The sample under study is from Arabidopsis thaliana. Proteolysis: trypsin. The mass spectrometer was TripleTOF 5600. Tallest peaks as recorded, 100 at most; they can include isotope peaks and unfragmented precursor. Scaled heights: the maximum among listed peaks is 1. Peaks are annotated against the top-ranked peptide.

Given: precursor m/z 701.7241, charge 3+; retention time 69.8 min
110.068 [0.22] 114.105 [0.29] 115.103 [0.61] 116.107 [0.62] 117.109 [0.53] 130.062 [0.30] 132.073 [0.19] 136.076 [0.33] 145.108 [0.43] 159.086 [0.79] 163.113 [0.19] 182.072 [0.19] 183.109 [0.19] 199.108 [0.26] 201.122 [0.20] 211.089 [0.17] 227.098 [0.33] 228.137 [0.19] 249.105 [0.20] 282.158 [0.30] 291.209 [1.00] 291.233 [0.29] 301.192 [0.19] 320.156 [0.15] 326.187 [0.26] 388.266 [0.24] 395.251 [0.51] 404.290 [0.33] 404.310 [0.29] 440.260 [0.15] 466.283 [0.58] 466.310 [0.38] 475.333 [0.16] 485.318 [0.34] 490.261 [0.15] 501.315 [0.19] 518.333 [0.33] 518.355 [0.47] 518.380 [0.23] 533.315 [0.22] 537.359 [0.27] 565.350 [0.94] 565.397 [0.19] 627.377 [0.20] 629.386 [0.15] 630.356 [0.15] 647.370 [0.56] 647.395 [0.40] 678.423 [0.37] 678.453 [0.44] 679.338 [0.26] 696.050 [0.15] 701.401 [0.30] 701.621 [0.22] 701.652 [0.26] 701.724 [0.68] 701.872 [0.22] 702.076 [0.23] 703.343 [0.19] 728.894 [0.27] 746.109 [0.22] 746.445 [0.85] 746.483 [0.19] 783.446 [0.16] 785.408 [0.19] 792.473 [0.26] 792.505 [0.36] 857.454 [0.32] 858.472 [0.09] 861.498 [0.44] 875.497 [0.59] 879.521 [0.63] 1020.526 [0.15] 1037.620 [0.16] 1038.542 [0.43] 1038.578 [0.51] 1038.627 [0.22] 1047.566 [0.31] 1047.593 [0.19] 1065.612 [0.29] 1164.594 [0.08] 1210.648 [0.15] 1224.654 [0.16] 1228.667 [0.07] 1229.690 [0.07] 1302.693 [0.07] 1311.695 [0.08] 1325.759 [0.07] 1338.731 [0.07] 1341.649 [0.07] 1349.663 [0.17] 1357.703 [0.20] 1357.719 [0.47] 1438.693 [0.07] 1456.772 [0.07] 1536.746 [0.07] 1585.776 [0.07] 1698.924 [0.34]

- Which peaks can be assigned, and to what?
  518.333 is y3 +NLK(+144.10), 647.395 is y4 +E, 746.445 is y5 +V, 875.497 is y6 +E, 1038.542 is y7 +Y, 1224.654 is y8 +W, 1311.695 is y9 +S, 395.251 is b2 +(+144.10)-HL, 466.283 is b3 +A, 565.350 is b4 +V, 678.453 is b5 +L, 792.473 is b6 +N, 879.521 is b7 +S, 440.260 is b7(2+), 1065.612 is b8 +W, 1228.667 is b9 +Y, 1357.703 is b10 +E, 1456.772 is b11 +V, 728.894 is b11(2+), 501.315 is y3-17, 629.386 is y4-18, 630.356 is y4-17, 858.472 is y6-17, 861.498 is b7-18, 1047.593 is b8-18, 1210.648 is b9-18, 696.050 is p-17(3+), 701.724 is p(3+), 110.068 is imm H, 136.076 is imm Y, 145.108 is intact tag, 114.105 is tag reporter, 115.103 is tag reporter, 116.107 is tag reporter, 117.109 is tag reporter

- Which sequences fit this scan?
  (+144.10)-HLAVLNSWYEVENLK(+144.10) [0.99]

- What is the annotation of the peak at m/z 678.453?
  Assignment for m/z 678.453: b5, i.e. the first 5 residues (HLAVL), charge 1+.